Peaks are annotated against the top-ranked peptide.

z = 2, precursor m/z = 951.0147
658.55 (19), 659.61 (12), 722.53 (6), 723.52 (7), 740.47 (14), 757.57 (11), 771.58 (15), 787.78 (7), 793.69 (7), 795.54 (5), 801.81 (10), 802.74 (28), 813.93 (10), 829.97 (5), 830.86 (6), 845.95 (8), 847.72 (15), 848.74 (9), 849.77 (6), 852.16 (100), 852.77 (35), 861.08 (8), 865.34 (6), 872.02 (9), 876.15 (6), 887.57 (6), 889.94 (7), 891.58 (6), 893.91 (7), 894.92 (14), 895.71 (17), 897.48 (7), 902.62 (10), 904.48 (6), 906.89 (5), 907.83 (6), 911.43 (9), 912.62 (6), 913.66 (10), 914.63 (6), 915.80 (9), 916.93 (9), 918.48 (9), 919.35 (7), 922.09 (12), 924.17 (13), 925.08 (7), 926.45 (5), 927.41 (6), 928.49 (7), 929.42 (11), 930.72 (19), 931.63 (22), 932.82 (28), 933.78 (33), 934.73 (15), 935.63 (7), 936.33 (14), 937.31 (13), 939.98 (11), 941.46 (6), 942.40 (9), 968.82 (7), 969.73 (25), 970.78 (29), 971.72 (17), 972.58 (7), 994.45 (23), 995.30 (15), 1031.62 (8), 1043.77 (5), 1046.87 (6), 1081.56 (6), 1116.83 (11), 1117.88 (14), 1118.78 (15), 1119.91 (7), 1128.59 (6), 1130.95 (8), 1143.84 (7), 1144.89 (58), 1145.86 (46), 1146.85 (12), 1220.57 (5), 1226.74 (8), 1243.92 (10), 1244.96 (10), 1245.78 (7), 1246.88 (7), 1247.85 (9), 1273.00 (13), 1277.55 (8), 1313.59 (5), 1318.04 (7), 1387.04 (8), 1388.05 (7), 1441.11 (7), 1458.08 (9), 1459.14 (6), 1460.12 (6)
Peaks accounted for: 658.55: y6, 771.58: y7, 1144.89: y10, 1273.00: y11, 1387.04: y12, 1458.08: y13, 757.57: b8, 1243.92: b12, 740.47: b8-NH3, 1226.74: b12-NH3, 942.40: precursor-H2O^2, 1145.86: y10+i, 1388.05: y12+i, 1459.14: y13+i
First choice: SAGEVANQPLYLPVFAPK
Certainty: high
Modified residues: none
Molecular formula: C89H137N21O25
Calculated mass: 1900.0094 Da
Error: +2.8 ppm
Intensity explained: 19%
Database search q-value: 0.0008
Observed mass: 1900.015 Da
Stretches of unproven order: S1-V5, P9-Y11, P13-K18

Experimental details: The origin of the sample is Selaginella moellendorffii. Conditions of this sample: run type: fraction series; material: green tissue; extract: native protein extract, size exclusion chromatography; fraction: SEC fraction 05. Protein cleavage by trypsin. Instrument: Orbitrap Fusion Lumos. Fragments were measured at unit resolution, so match them within 0.5 m/z.